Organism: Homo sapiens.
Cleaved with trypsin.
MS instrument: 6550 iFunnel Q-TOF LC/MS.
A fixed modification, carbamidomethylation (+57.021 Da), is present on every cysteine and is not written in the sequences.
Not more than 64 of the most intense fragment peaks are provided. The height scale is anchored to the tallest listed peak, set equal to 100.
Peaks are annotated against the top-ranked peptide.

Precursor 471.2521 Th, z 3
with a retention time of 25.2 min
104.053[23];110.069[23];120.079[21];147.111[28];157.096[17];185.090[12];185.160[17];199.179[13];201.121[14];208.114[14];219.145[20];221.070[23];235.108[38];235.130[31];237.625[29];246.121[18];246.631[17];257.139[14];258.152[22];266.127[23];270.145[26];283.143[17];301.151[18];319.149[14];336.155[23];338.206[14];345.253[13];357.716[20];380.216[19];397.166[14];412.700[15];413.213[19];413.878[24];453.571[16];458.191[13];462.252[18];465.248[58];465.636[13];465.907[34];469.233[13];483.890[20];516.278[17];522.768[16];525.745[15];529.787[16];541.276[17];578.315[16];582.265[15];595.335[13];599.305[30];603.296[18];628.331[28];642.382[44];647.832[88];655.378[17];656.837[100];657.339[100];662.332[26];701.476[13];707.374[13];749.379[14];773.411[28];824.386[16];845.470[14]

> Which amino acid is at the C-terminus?
Lysine (K)

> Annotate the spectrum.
[(104.053, "Imm-M"), (110.069, "Imm-H"), (120.079, "Imm-F"), (147.111, "y1"), (157.096, "b2"), (237.625, "b5-H2O 2+"), (246.631, "b5 2+"), (345.253, "y3"), (465.248, "parent-H2O 3+"), (628.331, "y11 2+"), (642.382, "y6"), (647.832, "y12-H2O 2+"), (656.837, "y12 2+"), (657.339, "y12 2+ 13C"), (773.411, "y7")]

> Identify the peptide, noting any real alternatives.
VGTPHFMAPEVVK
Certainty: 0.99

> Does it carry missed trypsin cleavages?
Zero missed sites.

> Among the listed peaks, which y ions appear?
y1, y3, y6, y7, y11 and y12.

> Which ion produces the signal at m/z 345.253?
The peak at m/z 345.253 comes from y3, that is, the last 3 residues (VVK), charge 1+.